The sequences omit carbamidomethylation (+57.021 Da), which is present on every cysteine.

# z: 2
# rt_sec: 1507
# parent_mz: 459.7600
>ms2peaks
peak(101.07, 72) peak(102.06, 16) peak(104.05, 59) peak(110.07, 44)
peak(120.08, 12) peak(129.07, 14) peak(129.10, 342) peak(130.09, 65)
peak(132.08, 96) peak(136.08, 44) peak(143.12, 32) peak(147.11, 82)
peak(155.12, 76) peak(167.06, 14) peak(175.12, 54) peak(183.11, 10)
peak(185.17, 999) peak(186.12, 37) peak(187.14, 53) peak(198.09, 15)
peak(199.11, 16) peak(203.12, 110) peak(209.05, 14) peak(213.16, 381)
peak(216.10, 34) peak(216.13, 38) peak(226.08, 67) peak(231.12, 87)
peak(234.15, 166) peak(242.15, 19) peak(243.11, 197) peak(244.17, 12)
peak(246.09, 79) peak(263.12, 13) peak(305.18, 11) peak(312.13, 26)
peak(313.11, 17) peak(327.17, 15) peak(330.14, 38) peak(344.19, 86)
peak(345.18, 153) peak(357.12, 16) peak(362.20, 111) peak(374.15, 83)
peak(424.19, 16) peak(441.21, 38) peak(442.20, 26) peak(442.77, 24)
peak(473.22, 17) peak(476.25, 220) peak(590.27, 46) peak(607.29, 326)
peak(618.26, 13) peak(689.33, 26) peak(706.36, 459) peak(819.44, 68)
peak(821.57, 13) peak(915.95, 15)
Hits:
1. VLVMNQSK (99%)
Backbone bonds with an ion: 7 of 7
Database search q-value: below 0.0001
Peak identities: 101.07 [immonium Q]; 104.05 [immonium M]; 129.10 [y1-H2O]; 130.09 [y1-NH3]; 147.11 [y1]; 185.17 [a2]; 198.09 [int. QS-H2O]; 203.12 [int. VM-CO]; 213.16 [b2]; 216.10 [int. QS]; 216.13 [y2-H2O]; 231.12 [int. VM]; 234.15 [y2]; 243.11 [int. NQ]; 246.09 [int. MN]; 312.13 [int. NQS-H2O]; 330.14 [int. NQS]; 344.19 [y3-H2O]; 345.18 [y3-NH3]; 362.20 [y3]; 374.15 [int. MNQ]; 473.22 [int. VMNQ]; 476.25 [y4]; 590.27 [y5-NH3]; 607.29 [y5]; 689.33 [y6-NH3]; 706.36 [y6]; 819.44 [y7]

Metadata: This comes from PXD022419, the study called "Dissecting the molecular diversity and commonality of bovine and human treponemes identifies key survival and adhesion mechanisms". Sample details: material: cell pellet. enzyme=trypsin. Spectra were acquired on Q Exactive.